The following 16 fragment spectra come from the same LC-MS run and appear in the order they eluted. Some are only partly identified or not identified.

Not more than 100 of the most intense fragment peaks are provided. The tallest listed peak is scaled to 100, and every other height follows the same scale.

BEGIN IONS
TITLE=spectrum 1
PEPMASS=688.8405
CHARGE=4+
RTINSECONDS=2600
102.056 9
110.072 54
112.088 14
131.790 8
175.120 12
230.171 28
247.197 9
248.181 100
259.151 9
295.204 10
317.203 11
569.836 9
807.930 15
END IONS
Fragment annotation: -
Possible identities: no reliable match

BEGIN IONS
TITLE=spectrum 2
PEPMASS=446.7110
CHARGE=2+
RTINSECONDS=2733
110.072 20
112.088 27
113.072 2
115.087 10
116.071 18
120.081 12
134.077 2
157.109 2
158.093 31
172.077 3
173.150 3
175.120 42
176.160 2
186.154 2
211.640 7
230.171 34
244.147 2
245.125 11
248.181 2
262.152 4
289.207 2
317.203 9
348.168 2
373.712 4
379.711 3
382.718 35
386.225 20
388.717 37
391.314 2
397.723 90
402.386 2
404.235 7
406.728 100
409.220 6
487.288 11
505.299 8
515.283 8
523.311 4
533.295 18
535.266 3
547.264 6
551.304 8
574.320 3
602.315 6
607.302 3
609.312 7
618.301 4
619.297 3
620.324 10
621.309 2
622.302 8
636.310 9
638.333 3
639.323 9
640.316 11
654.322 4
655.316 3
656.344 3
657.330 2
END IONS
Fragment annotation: -
Possible identities: no peptide assigned

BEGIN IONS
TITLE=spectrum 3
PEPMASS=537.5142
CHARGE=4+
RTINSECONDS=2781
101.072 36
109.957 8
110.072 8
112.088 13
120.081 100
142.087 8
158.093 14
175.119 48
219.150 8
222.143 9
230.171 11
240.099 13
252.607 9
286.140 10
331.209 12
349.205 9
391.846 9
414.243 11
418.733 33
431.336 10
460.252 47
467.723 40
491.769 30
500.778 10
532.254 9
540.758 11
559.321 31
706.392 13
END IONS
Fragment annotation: -
Possible identities: unassigned

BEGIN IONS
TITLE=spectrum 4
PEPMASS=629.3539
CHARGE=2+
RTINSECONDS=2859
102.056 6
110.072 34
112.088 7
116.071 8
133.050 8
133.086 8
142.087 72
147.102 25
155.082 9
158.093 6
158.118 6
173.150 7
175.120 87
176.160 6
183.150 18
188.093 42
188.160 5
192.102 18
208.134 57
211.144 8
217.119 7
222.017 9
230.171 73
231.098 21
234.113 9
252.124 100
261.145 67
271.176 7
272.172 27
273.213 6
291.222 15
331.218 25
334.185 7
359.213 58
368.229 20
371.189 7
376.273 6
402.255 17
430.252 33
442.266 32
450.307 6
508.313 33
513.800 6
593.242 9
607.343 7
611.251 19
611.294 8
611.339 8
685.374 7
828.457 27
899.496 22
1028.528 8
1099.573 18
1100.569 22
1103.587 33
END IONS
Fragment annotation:
  175.12 y1 +R
  828.46 y8
  899.50 y9 +A
  359.21 b1 +(+229.16)-E
  430.25 b2 +A
  685.37 b5 +PGT
  158.09 y1-NH3
  271.18 y2-NH3
  368.23 y3-NH3
  331.22 a1
  402.26 a2
  102.06 immonium E
  112.09 immonium R-NH3
  230.17 whole tag
Possible identities:
1. (+229.16)-EAPGTTSPLR | 70%

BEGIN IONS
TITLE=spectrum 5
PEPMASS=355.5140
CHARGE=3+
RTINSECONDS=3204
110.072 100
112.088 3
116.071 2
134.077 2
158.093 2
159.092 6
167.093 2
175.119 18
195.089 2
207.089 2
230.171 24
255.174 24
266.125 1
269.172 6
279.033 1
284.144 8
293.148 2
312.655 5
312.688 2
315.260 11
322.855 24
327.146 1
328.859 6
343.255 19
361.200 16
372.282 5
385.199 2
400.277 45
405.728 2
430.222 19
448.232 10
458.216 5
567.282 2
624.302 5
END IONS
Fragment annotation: -
Possible identities: no confident match

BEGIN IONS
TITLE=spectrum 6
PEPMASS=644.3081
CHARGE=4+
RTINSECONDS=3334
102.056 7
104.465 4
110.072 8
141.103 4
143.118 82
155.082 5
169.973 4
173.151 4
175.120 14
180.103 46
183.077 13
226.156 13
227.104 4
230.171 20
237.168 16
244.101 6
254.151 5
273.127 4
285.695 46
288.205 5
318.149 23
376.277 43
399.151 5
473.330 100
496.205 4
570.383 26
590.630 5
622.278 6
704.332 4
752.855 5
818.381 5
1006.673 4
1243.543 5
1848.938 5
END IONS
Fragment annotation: -
Possible identities: no reliable match

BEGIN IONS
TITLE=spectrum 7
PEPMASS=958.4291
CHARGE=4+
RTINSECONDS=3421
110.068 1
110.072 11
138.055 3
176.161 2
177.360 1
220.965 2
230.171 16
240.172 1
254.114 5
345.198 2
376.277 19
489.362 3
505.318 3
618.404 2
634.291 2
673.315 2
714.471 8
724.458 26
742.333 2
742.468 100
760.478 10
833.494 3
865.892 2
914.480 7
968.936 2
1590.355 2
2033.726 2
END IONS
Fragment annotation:
  376.28 y1 +K(+229.16)
  505.32 y2 +E
  618.40 y3 +L
  833.49 y5 +SQ
  345.20 b1 +(+229.16)-D
  634.29 b4 +SSD
  673.32 b11-H3PO4++
  865.89 b15-H3PO4++
  110.07 immonium H
  230.17 whole tag
Possible identities:
1. (+229.16)-DSSDS(+79.97)GVRSNESSPNHS(+79.97)LHNEAADDSQLEK(+229.16) | 25%
2. (+229.16)-DSSDS(+79.97)GVRSNESS(+79.97)PNHSLHNEAADDSQLEK(+229.16) | 15%
3. (+229.16)-DSSDSGVRS(+79.97)NESSPNHS(+79.97)LHNEAADDSQLEK(+229.16) | 15%
4. (+229.16)-DSSDSGVRS(+79.97)NESS(+79.97)PNHSLHNEAADDSQLEK(+229.16) | 10%
Positional isomers that this scan does not fully resolve.

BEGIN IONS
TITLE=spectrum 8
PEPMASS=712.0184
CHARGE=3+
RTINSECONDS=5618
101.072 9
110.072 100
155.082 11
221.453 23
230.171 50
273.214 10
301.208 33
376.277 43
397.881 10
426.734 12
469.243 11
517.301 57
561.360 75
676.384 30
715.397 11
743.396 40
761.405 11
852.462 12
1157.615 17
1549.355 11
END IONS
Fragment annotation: -
Possible identities: no confident match

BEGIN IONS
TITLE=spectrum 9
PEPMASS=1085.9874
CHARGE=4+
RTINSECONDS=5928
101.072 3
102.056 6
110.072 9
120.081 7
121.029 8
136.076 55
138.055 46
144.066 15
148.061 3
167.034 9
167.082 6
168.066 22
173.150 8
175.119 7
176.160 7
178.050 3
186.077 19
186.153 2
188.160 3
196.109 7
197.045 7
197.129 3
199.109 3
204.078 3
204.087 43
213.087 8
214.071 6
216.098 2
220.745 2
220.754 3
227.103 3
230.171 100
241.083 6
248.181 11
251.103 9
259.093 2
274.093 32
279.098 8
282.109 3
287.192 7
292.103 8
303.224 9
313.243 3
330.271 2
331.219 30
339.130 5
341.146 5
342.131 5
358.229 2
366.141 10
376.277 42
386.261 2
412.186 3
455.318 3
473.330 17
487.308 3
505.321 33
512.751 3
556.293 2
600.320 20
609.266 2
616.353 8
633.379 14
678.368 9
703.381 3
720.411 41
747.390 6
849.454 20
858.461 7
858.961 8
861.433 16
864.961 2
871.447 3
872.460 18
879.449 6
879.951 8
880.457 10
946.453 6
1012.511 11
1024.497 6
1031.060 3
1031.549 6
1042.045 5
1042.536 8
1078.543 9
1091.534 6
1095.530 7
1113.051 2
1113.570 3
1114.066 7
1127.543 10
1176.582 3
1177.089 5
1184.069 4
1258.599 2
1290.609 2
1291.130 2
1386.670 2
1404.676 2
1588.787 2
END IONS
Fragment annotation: -
Possible identities: none found

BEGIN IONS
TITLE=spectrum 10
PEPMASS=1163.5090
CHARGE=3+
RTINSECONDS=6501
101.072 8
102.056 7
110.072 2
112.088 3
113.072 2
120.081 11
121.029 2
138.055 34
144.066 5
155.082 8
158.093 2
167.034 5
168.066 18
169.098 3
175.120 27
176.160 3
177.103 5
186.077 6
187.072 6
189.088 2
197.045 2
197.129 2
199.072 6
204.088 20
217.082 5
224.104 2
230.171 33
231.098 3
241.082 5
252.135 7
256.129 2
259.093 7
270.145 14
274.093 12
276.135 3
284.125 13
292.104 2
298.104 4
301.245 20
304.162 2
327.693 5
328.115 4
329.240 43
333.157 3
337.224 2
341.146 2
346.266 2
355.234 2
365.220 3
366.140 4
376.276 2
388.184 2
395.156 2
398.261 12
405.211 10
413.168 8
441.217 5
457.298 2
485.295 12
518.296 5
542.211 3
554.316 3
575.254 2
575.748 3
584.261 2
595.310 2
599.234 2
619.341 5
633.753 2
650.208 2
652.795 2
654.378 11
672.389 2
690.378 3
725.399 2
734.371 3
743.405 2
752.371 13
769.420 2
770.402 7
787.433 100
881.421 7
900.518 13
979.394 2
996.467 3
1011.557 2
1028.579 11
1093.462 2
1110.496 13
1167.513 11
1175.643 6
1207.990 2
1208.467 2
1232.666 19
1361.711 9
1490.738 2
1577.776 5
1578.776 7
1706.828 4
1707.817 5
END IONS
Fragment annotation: -
Possible identities: unidentified

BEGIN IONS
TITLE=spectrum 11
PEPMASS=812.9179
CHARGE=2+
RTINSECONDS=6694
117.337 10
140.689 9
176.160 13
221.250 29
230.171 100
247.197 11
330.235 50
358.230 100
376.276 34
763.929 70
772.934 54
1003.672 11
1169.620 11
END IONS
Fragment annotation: -
Possible identities: none found

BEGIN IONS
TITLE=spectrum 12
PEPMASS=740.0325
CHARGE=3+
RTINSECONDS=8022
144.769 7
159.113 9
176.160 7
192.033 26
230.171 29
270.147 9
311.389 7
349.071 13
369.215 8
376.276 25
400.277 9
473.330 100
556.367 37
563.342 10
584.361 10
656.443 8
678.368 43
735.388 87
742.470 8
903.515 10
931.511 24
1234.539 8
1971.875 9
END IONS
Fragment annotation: -
Possible identities: unassigned

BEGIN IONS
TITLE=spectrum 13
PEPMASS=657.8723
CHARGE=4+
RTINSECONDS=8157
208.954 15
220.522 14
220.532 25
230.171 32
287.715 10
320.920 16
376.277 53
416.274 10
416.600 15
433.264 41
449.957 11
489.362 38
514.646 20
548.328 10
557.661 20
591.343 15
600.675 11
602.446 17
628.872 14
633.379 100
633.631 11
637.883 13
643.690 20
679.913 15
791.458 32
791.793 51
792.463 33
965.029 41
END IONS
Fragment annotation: -
Possible identities: none found

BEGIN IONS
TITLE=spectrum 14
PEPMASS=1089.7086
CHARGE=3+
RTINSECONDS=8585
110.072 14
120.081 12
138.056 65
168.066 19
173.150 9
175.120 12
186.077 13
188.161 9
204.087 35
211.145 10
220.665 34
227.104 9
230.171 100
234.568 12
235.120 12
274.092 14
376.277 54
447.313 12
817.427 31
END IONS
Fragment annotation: -
Possible identities: none found

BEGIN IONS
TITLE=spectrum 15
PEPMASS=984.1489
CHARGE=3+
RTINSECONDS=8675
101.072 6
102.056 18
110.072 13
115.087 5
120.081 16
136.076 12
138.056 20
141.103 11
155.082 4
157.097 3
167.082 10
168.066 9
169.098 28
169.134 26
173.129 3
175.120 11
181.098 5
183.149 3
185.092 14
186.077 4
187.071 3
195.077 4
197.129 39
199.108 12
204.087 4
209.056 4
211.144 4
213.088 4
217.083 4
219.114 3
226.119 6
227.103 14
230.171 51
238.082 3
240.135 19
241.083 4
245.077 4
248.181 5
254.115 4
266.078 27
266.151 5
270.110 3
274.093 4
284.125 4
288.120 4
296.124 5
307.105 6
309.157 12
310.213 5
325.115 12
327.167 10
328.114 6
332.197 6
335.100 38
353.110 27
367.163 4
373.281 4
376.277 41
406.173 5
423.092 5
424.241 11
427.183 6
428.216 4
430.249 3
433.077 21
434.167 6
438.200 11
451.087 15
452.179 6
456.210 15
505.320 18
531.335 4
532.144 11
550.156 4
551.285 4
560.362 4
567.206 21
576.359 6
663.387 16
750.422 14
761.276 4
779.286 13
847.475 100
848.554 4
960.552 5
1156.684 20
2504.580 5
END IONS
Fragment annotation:
  376.28 y1 +K(+229.16)
  505.32 y2 +E
  576.36 y3 +A
  663.39 y4 +S
  332.20 y4++
  750.42 y5 +S
  551.29 b5++
  102.06 immonium E
  120.08 immonium F
  230.17 whole tag
Possible identities:
1. (+229.16)-S(+79.97)FEK(+229.16)AK(+229.16)ES(+79.97)WEMSSAEK(+229.16) | 60%

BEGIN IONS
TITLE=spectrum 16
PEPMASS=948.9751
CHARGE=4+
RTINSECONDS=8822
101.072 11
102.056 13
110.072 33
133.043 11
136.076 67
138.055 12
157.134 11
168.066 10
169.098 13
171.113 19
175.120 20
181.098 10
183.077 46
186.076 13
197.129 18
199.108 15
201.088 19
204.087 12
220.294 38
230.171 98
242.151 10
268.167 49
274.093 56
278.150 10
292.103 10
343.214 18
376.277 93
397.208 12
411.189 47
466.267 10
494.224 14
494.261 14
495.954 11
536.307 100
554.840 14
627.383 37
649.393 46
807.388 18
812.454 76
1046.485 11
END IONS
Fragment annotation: -
Possible identities: unidentified

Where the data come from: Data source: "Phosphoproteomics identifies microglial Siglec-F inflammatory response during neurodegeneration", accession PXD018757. The biological source of the sample is Mus musculus. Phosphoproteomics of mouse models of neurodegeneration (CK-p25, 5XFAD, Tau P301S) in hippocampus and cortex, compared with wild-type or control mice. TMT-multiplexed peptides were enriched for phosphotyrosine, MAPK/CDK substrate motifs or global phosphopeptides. Conditions of this sample: method: TMT labelled, phosphopeptide enrichment, LC-MS/MS. Protein cleavage by trypsin. These are HCD spectra.